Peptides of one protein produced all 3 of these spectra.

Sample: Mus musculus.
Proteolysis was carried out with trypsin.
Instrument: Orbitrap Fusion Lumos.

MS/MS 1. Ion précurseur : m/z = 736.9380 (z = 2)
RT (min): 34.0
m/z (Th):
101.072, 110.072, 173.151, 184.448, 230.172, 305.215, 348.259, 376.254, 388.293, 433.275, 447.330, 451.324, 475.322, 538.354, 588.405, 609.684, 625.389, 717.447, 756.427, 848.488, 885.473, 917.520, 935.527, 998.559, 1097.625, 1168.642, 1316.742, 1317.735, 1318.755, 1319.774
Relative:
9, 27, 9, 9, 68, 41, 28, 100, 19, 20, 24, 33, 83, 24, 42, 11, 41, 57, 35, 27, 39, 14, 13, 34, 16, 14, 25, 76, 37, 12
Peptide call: (+304.21)-AVIEMSSK(+304.21) (99%)
Marked peaks: intact tag 305.215, a1 348.259, b1 376.254, a2 447.330, y1 451.324, b2 475.322, y2 538.354, b3 588.405, y3 625.389, b4 717.447, y4 756.427, b5 848.488, y5 885.473, b6-H2O 917.520, b6 935.527, y6 998.559, y7 1097.625

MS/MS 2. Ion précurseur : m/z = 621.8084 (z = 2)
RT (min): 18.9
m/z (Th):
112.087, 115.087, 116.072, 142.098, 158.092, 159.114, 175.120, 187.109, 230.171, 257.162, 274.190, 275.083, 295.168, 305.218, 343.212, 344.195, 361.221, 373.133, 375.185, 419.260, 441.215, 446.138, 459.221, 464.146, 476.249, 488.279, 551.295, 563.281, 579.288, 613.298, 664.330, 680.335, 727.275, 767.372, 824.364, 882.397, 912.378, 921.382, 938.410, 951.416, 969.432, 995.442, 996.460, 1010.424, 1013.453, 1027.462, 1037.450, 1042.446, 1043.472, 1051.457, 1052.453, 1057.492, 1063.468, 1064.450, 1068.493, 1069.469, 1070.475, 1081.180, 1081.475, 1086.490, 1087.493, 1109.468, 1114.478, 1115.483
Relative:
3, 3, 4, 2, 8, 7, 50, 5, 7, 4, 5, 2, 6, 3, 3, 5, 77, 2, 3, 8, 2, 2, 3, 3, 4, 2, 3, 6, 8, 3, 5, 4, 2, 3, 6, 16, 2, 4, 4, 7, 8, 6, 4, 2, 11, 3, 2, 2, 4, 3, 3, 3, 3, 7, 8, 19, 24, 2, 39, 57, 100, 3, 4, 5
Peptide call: (+304.21)-NC(+57.02)TSDSVR (99%)
Marked peaks: immonium R-NH3 112.087, y1-NH3 158.092, y1 175.120, y2-NH3 257.162, y2 274.190, intact tag 305.218, y3-H2O 343.212, y3-NH3 344.195, y3 361.221, b1 419.260, y4-NH3 459.221, int. C(+57.02)TSD 464.146, y4 476.249, a2 551.295, y5 563.281, b2 579.288, precursor-NH3²⁺ 613.298, y6 664.330, b3 680.335, b4 767.372, y7 824.364, b5 882.397, b6-H2O 951.416, b6 969.432, b7 1068.493

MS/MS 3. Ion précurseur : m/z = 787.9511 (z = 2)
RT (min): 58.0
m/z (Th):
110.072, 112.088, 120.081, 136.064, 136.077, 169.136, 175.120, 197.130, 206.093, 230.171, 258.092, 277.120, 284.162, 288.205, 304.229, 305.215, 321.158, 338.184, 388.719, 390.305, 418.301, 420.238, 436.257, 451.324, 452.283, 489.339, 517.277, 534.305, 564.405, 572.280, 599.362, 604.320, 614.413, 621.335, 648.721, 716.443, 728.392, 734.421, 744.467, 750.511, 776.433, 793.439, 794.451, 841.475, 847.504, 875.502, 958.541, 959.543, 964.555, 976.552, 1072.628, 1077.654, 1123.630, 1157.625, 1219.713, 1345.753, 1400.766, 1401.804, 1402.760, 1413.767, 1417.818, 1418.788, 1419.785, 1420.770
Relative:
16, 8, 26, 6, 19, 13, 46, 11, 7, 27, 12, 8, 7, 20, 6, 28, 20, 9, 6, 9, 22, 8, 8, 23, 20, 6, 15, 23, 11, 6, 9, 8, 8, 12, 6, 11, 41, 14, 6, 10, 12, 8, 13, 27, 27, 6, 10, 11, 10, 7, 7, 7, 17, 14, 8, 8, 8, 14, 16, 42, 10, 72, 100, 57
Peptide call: (+304.21)-FFEILSPVYR (99%)
Marked peaks: immonium R-NH3 112.088, immonium F 120.081, immonium Y 136.077, y1 175.120, int. SPV 284.162, intact tag 305.215, y2-NH3 321.158, y2 338.184, b1 452.283, y4-NH3 517.277, y4 534.305, b2 599.362, y5-NH3 604.320, y5 621.335, b3 728.392, y6 734.421, b4 841.475, y7 847.504, y8-H2O 958.541, y8-H2O+i 959.543, y8 976.552, y9 1123.630, b8-H2O 1219.713, b9 1400.766

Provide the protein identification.
Focal adhesion kinase 1 (Ptk2, P34152).

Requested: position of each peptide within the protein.
FFEILSPVYR (243-252), NCTSDSVR (458-465), AVIEMSSK (934-941).

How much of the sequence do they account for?
Coverage = 26/1052 residues = 2%.